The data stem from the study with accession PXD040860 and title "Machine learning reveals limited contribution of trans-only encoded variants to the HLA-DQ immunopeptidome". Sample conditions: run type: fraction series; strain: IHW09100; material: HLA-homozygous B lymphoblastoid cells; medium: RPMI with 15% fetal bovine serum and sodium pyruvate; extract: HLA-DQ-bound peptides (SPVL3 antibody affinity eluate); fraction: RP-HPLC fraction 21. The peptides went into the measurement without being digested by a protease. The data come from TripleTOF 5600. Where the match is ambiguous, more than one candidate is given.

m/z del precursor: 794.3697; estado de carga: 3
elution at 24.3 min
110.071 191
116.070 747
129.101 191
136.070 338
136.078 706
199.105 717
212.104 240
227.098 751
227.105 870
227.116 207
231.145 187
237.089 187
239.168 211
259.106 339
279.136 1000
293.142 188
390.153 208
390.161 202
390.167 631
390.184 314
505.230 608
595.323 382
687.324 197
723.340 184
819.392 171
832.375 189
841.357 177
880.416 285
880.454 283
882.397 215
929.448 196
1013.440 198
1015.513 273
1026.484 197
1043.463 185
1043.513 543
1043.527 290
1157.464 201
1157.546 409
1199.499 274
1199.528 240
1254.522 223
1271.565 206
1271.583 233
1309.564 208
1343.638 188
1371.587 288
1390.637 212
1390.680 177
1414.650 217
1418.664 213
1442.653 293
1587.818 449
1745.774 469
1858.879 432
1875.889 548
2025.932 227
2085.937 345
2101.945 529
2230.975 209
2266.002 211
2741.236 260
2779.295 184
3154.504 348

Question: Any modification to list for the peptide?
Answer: No modifications to list.

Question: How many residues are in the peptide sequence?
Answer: 21 residues.

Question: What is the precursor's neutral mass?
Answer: 2380.087 Da. Working: subtract the proton mass 1.00728 from the m/z, then multiply by 3.

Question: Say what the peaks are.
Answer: y1 (116.070), imm(Y) (136.078), b2 (212.104), internal SGN (259.106), y2 (279.136), y3-H2O (390.167), y4 (505.230), y6-H2O (687.324), y7 (819.392), b8 (880.416), b16++ (882.397), a9 (1015.513), b9-NH3 (1026.484), b19-NH3++ (1043.463), b9 (1043.513), b10 (1157.546), b11-NH3 (1254.522), b11 (1271.583), b12 (1418.664), b16-H2O (1745.774), b17-H2O (1858.879), b19-NH3 (2085.937), b20 (2266.002)

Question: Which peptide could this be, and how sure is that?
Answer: NPPSREAQYNNFSGNSLPEYP
ID confidence: 99%

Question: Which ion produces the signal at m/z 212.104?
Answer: That peak, m/z 212.104, is b2: the first 2 residues (NP), charge 1+.

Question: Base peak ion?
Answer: Ion: y2. m/z: 279.136. Corresponds to the last 2 residues (YP), charge 1+.